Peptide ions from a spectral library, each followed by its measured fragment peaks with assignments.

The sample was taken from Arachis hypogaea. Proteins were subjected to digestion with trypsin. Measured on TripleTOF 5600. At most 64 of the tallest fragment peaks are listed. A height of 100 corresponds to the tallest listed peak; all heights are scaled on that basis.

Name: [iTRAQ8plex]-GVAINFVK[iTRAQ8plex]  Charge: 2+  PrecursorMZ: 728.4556
[
• peak 110.07 6
• peak 143.10 7
• peak 145.10 7
• peak 147.11 6
• peak 159.10 6
• peak 161.11 5
• peak 163.10 6
• peak 163.11 9
• peak 181.12 4
• peak 201.18 22
• peak 203.18 8
• peak 205.19 7
• peak 219.19 18
• peak 223.20 6
• peak 305.21 9
• peak 305.23 5
• peak 323.22 5
• peak 362.24 11 <b1>
• peak 418.30 4
• peak 420.24 4
• peak 433.31 6 <a2>
• peak 451.31 22 <y1>
• peak 451.34 11
• peak 461.30 20 <b2>
• peak 504.33 5
• peak 532.33 13 <b3>
• peak 532.36 5
• peak 561.35 4
• peak 590.31 4
• peak 645.41 8
• peak 645.43 8 <b4>
• peak 687.40 6
• peak 688.38 6
• peak 697.45 4 <y3>
• peak 759.46 10 <b5>
• peak 759.48 5
• peak 811.48 7 <y4>
• peak 824.43 5
• peak 859.47 4
• peak 862.48 8
• peak 878.53 4
• peak 906.51 5
• peak 906.58 4
• peak 924.57 4 <y5>
• peak 975.56 5
• peak 988.55 4
• peak 995.62 7 <y6>
• peak 1005.60 11 <b7>
• peak 1022.65 5
• peak 1085.59 4
• peak 1086.62 4
• peak 1109.61 7
• peak 1144.56 4
• peak 1151.69 15
• peak 1151.73 6
• peak 1151.75 4
• peak 1152.72 10
• peak 1233.72 4
• peak 1235.69 4
• peak 1237.70 4
• peak 1237.76 6
• peak 1437.90 9
• peak 1455.69 5
• peak 1455.91 100
]
Estimated probability: 99%

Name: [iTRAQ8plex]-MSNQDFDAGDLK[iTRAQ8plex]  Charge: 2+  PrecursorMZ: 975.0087
[
• peak 141.10 44
• peak 143.11 45
• peak 144.10 22
• peak 145.10 41
• peak 145.12 27
• peak 147.11 27
• peak 161.11 22
• peak 163.11 22
• peak 201.17 22
• peak 201.18 95
• peak 219.19 100
• peak 221.20 27
• peak 223.20 22
• peak 305.21 36 <cleaved tag>
• peak 376.25 27
• peak 388.29 15
• peak 405.28 18
• peak 408.25 22 <a1>
• peak 421.22 15
• peak 436.25 76 <b1>
• peak 451.30 36
• peak 451.33 42
• peak 493.29 15
• peak 523.28 22 <b2>
• peak 548.38 40
• peak 564.39 86 <y2>
• peak 564.42 39
• peak 595.32 24
• peak 637.31 54
• peak 675.44 22
• peak 679.42 24 <y3>
• peak 683.31 18
• peak 736.45 25 <y4>
• peak 737.39 18 <a4>
• peak 756.38 15
• peak 763.46 18
• peak 765.37 27 <b4>
• peak 807.45 22
• peak 807.49 69 <y5>
• peak 862.41 19 <b5-H2O>
• peak 864.50 29
• peak 880.41 52 <b5>
• peak 881.43 31
• peak 894.43 23
• peak 909.40 27
• peak 922.50 22 <y6>
• peak 935.49 36
• peak 965.99 44 <precursor-H2O++>
• peak 966.46 27 <precursor-NH3++>
• peak 993.47 23
• peak 1069.55 31
• peak 1069.61 25
• peak 1070.58 28
• peak 1125.47 18 <b7-NH3>
• peak 1142.49 77 <b7>
• peak 1142.57 36
• peak 1184.61 18 <y8>
• peak 1213.54 45 <b8>
• peak 1367.59 18 <b10-H2O>
• peak 1380.72 18
• peak 1385.57 85
• peak 1385.61 31 <b10>
• peak 1385.67 18
• peak 1498.65 42 <b11>
]
Estimated probability: 99%